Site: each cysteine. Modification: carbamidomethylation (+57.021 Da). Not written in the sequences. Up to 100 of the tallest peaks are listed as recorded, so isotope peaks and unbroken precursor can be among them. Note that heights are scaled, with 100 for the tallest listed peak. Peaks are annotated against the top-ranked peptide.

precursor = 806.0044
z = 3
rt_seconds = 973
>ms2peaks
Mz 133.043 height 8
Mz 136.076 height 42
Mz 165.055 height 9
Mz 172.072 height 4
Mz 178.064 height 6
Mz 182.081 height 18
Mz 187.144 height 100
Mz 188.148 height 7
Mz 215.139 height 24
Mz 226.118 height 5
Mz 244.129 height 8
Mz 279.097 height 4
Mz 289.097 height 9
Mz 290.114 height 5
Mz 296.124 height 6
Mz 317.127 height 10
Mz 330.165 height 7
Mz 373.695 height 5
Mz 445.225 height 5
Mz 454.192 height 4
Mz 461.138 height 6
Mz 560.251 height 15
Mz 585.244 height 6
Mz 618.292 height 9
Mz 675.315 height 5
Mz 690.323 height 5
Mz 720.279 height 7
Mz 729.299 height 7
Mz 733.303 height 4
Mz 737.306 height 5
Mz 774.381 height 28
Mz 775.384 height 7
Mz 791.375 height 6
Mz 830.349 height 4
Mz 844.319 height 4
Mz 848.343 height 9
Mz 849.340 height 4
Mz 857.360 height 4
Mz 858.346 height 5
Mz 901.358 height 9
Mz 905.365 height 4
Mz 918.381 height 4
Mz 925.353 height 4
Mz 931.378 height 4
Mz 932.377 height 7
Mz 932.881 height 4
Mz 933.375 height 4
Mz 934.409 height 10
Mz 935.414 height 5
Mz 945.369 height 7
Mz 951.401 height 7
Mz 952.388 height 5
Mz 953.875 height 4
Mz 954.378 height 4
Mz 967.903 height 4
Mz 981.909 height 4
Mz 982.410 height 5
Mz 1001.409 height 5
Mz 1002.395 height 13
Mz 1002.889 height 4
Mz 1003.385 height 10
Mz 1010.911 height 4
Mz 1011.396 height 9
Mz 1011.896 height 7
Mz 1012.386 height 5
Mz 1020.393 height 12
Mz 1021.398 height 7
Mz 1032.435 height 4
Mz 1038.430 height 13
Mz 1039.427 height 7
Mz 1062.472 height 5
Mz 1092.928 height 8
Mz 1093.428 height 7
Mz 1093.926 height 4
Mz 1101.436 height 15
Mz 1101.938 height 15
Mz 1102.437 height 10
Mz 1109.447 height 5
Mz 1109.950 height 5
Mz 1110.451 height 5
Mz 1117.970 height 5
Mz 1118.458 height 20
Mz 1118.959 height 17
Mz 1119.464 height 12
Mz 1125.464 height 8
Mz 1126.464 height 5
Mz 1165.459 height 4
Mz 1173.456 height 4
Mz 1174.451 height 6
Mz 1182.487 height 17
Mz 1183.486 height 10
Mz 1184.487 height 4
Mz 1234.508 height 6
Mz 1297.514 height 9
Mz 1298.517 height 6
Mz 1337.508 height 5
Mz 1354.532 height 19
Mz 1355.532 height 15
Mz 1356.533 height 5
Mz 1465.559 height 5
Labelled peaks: y1 +Y 182.081; y2 +N 296.124; y4 +TG 454.192; y6 +HV 690.323; y7 +T 791.375; y8 +C 951.401; y9 +S 1038.430; y10 +S 1125.464; y11 +G 1182.487; y12 +D 1297.514; y13 +G 1354.532; y20^2 1101.436; b2 +TL 215.139; b3 +D 330.165; b5 +KC 618.292; b6 +G 675.315; b7 +V 774.381; b8 +C 934.409; b9 +Q 1062.472; b10^2 +G 560.251; b11 +D 1234.508; b14^2 +GSS 733.303; b17^2 +CTH 932.377; b18^2 +V 981.909; b19^2 +T 1032.435; b21^2 +GN 1117.970; y2-NH3 279.097; y11-NH3 1165.459; y13-NH3 1337.508; y14-NH3 1465.559; y20-NH3^2 1092.928; b21-NH3^2 1109.447; a2 187.144; GN internal 172.072; DK internal 244.129; CQ internal 289.097; CGV internal 317.127; KCGV internal 445.225; C(cam) immonium 133.043; Y immonium 136.076; a2+i 188.148; b7+i 775.384; b17^2+i 932.881; b17^2+2i 933.375; b8+i 935.414; b18^2+i 982.410; y9+i 1039.427; y20-NH3^2+i 1093.428; y20-NH3^2+2i 1093.926; y20^2+i 1101.938; y20^2+2i 1102.437; b21-NH3^2+i 1109.950; b21-NH3^2+2i 1110.451; y10+i 1126.464; y11+i 1183.486; y11+2i 1184.487; y12+i 1298.517; y13+i 1355.532; y13+2i 1356.533
Sequence: TLDKCGVCQGDGSSCTHVTGNY [0.99]
Molecular formula: C95H150N30O38S3
Monoisotopic mass: 2414.9889 Da
Share of listed intensity explained: 69%
Cleavages seen: 19 of 21
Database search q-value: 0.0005
Protein: ADAMTS-like protein 2 (Adamtsl2, Q7TSK7)
Location: 199-220
Precursor neutral mass: 2414.991 Da
Termini: one end was not made by the enzyme
Stretches of unproven order: T1-L2, K4-C5

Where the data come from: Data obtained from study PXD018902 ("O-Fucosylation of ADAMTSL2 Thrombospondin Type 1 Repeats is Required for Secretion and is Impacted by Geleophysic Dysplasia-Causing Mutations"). The biological source of the sample is Mus musculus. Recorded for this sample: strain: HEK293T (expression host); material: purified recombinant ADAMTSL2-Myc-6xHis protein. Protease used: chymotrypsin. For these measurements the instrument was Q Exactive and fragmentation was done by HCD.